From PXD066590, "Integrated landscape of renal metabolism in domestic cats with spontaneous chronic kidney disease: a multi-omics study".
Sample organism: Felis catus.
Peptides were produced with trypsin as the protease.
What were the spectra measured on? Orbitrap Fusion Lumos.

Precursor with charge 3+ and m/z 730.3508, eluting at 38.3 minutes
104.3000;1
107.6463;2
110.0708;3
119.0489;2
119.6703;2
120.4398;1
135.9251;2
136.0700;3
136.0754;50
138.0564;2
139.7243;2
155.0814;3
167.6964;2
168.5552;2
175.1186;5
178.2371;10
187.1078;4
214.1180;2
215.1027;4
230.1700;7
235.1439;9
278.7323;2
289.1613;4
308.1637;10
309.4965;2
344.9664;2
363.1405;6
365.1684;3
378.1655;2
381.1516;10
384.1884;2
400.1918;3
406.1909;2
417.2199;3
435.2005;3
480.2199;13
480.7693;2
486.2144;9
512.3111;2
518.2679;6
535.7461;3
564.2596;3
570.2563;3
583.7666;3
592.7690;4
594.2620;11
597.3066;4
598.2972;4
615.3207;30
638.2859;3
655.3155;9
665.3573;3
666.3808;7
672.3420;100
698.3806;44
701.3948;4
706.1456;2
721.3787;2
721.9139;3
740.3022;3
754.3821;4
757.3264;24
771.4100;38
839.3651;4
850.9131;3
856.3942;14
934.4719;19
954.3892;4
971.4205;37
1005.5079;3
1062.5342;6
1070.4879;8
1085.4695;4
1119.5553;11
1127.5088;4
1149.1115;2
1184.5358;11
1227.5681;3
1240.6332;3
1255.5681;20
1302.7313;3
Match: NEHVNYVDVGGAYVGPTQNR, 99%
Mass error: +0.4 ppm
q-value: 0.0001
Organism: Felis catus
Precursor neutral mass: 2188.031 Da
Order taken from the database: N1-H3
Explained peaks:
mz,ion
672.3420,y6
136.0754,imm Y
771.4100,y7
971.4205,b8
615.3207,y5
757.3264,b6
1255.5681,b12
934.4719,y8
856.3942,b7
480.2199,b4
594.2620,b5
1119.5553,y11
1184.5358,b11
381.1516,b3
308.1637,y5++
655.3155,y6-NH3
486.2144,b8++
1070.4879,b9
1062.5342,y10
518.2679,y4
363.1405,b3-H2O
175.1186,y1
592.7690,b11++
754.3821,y7-NH3
1127.5088,b10
187.1078,internal VD-CO
215.1027,internal VD
954.3892,b8-NH3
839.3651,b7-NH3
598.2972,y5-NH3
597.3066,y5-H2O
289.1613,y2
110.0708,imm H
564.2596,b10++
1005.5079,y9
1227.5681,a12
155.0814,internal GP
417.2199,y3
400.1918,y3-NH3
740.3022,b6-NH3
535.7461,b9++
583.7666,b11-H2O++
214.1180,internal VN
378.1655,internal YVD
384.1884,internal GPTQ